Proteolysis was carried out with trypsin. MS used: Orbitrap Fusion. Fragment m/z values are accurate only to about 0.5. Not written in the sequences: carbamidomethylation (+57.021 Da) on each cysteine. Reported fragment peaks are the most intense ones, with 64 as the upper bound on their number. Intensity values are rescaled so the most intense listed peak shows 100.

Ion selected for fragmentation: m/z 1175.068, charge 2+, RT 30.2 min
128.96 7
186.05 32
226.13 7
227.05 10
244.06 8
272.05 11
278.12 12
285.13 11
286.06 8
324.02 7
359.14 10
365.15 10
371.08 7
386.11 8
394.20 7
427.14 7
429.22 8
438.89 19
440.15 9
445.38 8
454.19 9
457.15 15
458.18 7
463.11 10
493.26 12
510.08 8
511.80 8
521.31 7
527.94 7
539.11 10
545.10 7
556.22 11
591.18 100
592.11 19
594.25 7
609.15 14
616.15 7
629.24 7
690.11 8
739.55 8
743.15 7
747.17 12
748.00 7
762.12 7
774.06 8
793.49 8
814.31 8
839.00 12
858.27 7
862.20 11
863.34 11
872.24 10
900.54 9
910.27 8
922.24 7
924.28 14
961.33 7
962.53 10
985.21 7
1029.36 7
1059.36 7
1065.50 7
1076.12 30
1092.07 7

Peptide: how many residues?
Residues: 23.

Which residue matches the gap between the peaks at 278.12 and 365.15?
Gap of 87.03 observed, consistent with residue mass 87.03 for serine (S).

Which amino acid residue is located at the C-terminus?
That is lysine (K).

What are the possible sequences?
1) GQVTAVADDGIFVDVDGVPESMK (0.99)

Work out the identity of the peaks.
ion	m/z
y5	591.18
b2	186.05
y5+i	592.11
b5	457.15
b7-H2O	609.15
y7 or y14²⁺	747.17
y2	278.12
y8 or y16²⁺	862.20
b3	285.13
b6	556.22
y3	365.15
b6-NH3	539.11
b5-NH3	440.15
b4	386.11
a5	429.22
y9	961.33
y1-H2O	128.96
y10-NH3	1059.36

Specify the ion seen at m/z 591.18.
m/z: 591.18 | Ion: y5 | Description: the last 5 residues (PESMK), charge 1+

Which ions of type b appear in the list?
b2, b3, b4, b5 and b6.

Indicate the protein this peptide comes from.
Fragile X messenger ribonucleoprotein 1 homolog (Fmr1, Q9NFU0, Drosophila melanogaster), residues 18 to 40.